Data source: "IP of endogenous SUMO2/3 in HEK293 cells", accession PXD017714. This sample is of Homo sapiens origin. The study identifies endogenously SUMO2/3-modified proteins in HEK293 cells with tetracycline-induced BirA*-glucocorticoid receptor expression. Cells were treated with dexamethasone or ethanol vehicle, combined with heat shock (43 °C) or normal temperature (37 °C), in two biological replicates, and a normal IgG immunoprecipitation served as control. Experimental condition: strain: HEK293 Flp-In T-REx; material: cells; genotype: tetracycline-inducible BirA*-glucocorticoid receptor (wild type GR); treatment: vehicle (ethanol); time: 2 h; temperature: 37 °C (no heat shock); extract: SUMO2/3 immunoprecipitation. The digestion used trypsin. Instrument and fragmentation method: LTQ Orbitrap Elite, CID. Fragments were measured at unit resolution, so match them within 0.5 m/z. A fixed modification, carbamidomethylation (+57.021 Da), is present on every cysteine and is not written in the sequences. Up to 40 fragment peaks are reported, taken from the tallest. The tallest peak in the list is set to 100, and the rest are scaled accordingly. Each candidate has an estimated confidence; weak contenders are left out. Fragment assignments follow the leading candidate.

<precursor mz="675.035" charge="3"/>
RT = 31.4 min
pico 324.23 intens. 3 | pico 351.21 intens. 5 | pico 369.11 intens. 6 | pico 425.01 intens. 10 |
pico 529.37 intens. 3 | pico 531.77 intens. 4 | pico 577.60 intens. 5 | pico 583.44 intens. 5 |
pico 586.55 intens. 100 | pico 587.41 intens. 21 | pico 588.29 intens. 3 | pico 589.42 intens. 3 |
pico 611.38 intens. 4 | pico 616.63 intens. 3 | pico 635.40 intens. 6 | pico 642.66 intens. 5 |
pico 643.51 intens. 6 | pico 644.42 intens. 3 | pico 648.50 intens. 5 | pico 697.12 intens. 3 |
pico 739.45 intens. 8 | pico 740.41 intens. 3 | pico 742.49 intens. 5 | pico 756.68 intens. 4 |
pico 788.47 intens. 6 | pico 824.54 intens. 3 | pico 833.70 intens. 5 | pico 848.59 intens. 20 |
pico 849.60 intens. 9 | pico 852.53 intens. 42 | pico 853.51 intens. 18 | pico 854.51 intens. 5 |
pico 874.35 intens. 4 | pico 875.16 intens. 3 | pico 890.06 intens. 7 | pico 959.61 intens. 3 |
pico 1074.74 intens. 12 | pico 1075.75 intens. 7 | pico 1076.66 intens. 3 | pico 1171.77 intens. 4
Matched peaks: y7 at 848.59 | y7 2+ at 425.01 | y9 +PE at 1074.74 | y10 +P at 1171.77 | y10 2+ at 586.55 | y13 2+ +VQL at 756.68 | b5 at 611.38 | b6 +Q at 739.45 | b7 +L at 852.53 | y5-NH3 at 635.40 | y8-H2O at 959.61 | a7 at 824.54 | b6 M+1 at 740.41 | y7 M+1 at 849.60 | b7 M+1 at 853.51 | y9 M+1 at 1075.75
First choice: M(ox)QHVVQLPPEPVQVLHR, confident
Mods: oxidation on M1; Formula: C90H147N27O24S; Organism: Homo sapiens; Precursor neutral mass: 2022.083 Da; Order not shown by the fragments: M1-V4, P9-E10, P11-R17